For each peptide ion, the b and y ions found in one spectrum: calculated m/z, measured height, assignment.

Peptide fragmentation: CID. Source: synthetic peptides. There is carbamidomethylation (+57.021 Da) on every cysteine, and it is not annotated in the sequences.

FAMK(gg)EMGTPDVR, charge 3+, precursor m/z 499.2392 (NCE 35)
486.267 : 10000 = y4
274.187 : 8701 = y2
639.302 : 4900 = y10^2+
219.113 : 3401 = b2
455.202 : 3301 = b7^2+
243.637 : 3000 = y4^2+
644.336 : 3000 = y6
426.691 : 2700 = b6^2+
721.334 : 2100 = b5
573.782 : 1801 = y9^2+
611.765 : 1600 = b10^2+
389.214 : 1200 = y3
852.374 : 1100 = b6
1010.443 : 1100 = b8
587.315 : 1000 = y5
592.291 : 1000 = b4
674.821 : 900 = y11^2+
350.153 : 800 = b3
294.161 : 600 = y5^2+
361.171 : 500 = b5^2+
661.299 : 500 = b11^2+
775.377 : 500 = y7
175.119 : 400 = y1
452.713 : 400 = y8^2+
909.396 : 400 = b7
296.649 : 300 = b4^2+
322.672 : 200 = y6^2+
505.725 : 200 = b8^2+
554.252 : 200 = b9^2+

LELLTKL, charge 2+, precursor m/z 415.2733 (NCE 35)
587.413 : 10000 = y5
243.134 : 6001 = b2
698.445 : 2700 = b6
474.329 : 2200 = y4
349.726 : 2100 = b6^2+
356.218 : 1500 = b3
361.245 : 1100 = y3
132.102 : 800 = y1
570.350 : 800 = b5
469.302 : 700 = b4
716.455 : 700 = y6
260.197 : 400 = y2
358.731 : 300 = y6^2+
294.210 : 100 = y5^2+

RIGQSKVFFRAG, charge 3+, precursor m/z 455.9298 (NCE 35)
597.314 : 10000 = y5
385.238 : 5801 = b7^2+
696.383 : 5400 = y6
450.246 : 2900 = y4
542.305 : 2900 = b5
670.399 : 2800 = b6
327.214 : 1100 = b3
303.178 : 500 = y3
348.695 : 500 = y6^2+
412.742 : 500 = y7^2+
645.875 : 500 = b11^2+
605.341 : 400 = y11^2+
270.192 : 300 = b2
299.161 : 300 = y5^2+
335.703 : 300 = b6^2+
610.357 : 200 = b10^2+
228.140 : 100 = b4^2+
532.306 : 100 = b9^2+
824.478 : 100 = y7

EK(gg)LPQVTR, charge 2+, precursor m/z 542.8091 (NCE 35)
600.346 : 10000 = y5
713.430 : 2800 = y6
485.272 : 2200 = b3
276.167 : 1500 = y2
375.235 : 900 = y3
372.188 : 800 = b2
175.119 : 300 = y1
355.695 : 300 = b5^2+
478.288 : 300 = y7^2+
503.294 : 300 = y4
300.677 : 200 = y5^2+
809.452 : 200 = b6
357.219 : 100 = y6^2+
710.383 : 100 = b5
910.499 : 100 = b7